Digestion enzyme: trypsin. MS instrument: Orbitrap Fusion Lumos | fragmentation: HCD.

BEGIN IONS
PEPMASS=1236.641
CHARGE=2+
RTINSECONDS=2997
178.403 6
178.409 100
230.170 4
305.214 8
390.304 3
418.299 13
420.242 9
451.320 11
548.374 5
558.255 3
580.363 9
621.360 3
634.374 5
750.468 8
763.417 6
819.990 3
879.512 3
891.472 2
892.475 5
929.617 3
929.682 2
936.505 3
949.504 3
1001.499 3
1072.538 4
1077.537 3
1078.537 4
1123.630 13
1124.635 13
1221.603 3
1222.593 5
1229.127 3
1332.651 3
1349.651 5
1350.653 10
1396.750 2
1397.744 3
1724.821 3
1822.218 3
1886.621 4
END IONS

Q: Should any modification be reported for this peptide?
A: Yes, the peptide is modified: a TMTpro tag on the N-terminus and a TMTpro tag on K17.

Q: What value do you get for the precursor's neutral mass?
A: Multiplying (m/z − 1.00728) by 2 gives a neutral mass of 2471.267 Da.

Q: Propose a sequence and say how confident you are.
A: {"(+304.21)-LTDEQGEGSQPFEGLEK(+304.21)": "99%"}

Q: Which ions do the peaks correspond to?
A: y1 = 451.320, y2 = 580.363, y4 = 750.468, y5 = 879.512, y7 = 1123.630, b1 = 418.299, b3 = 634.374, b4 = 763.417, b5 = 891.472, b7 = 1077.537, b9 = 1221.603, b10 = 1349.651, a1 = 390.304, tag ion = 305.214, b7 isotope = 1078.537, y7 isotope = 1124.635